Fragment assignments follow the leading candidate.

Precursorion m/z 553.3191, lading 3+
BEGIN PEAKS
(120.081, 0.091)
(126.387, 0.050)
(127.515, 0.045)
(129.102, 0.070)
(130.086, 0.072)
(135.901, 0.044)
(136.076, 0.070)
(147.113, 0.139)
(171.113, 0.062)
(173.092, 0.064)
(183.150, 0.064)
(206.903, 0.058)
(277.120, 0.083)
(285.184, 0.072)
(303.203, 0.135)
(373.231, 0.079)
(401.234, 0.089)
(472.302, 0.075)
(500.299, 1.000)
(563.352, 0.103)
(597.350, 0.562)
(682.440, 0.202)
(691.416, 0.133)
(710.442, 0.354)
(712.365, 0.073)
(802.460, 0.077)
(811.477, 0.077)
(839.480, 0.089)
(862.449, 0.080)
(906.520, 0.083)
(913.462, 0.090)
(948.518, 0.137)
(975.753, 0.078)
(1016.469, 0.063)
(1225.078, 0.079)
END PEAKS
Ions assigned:
imm F	120.081
y1-H2O	129.102
y1-NH3	130.086
y1	147.113
int IG	171.113
y3	303.203
a3	373.231
b3	401.234
a4	472.302
b4	500.299
y5	563.352
b5	597.350
a6	682.440
y6	691.416
b6	710.442
y7-NH3	802.460
b7	839.480
y8	948.518
Proposed peptides:
1. FRPVPLEQQFIGVK	99%
Mods: none
Elemental formula: C79H124N20O19
Calculated mass: 1656.9352 Da
Explained intensity: 75%
Precursor neutral mass: 1656.935 Da
Residues the ladder does not order: F1-P3, F10-I11, G12-V13

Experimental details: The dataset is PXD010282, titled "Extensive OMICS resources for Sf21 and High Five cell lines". The study covers Spodoptera frugiperda and Trichoplusia ni. Recorded for this sample: strain: High Five; material: cells; extract: tryptic peptides, high pH reversed-phase prefractionated; method: MaxQuant Andromeda peak list, HCD FTMS. Cleavage enzyme: trypsin. These are deconvoluted peaks, so an ion of higher charge, the precursor included, can appear at its 1+ m/z.